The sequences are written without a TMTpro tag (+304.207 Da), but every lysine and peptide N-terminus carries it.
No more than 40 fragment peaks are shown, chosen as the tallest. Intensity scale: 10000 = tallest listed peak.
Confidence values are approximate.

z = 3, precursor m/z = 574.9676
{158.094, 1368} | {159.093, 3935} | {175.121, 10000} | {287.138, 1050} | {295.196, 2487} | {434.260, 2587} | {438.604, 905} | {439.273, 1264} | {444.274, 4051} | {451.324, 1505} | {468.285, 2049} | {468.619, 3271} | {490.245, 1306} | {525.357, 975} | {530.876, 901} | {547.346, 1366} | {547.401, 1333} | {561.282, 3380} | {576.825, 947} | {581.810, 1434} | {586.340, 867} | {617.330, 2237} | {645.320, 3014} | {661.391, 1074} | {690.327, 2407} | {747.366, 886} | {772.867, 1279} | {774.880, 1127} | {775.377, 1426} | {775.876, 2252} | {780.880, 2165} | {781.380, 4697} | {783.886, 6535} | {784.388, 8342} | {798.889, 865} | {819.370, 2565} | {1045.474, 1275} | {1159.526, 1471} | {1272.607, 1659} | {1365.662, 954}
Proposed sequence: ELNSREEAWER - very high, 99%
Mods: only the fixed ones; Molecular formula: C67[13C]7H116N20[15N]2O25; Calculated mass: 1721.8658 Da; Precursor mass error: +8.8 ppm; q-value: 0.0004; Protein match: Protein tyrosine phosphatase domain-containing protein 1 (Ptpdc1, Q6NZK8); Protein positions: 615-625; Protein's organism: Mus musculus; Observed mass: 1721.881 Da; Order not fixed by the main ion series: S4-R5, W9-E10
Peak annotations: y1-NH3 at 158.094; imm W at 159.093; y1 at 175.121; y2-NH3 at 287.138; b1 at 434.260; y3 at 490.245; b2 at 547.346; y4 at 561.282; b7^2+ at 581.810; b8^2+ at 617.330; y10^2+ at 645.320; b3 at 661.391; y5 at 690.327; y6 at 819.370; y8-NH3 at 1045.474; y9-NH3 at 1159.526; y10-NH3 at 1272.607

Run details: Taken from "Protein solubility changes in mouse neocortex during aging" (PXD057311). The sample derives from Mus musculus. The sample: run type: fraction series; material: neocortex; fraction: basic pH fraction 30. Protease used: trypsin. Note that the data were acquired on Orbitrap Exploris 480 with HCD fragmentation.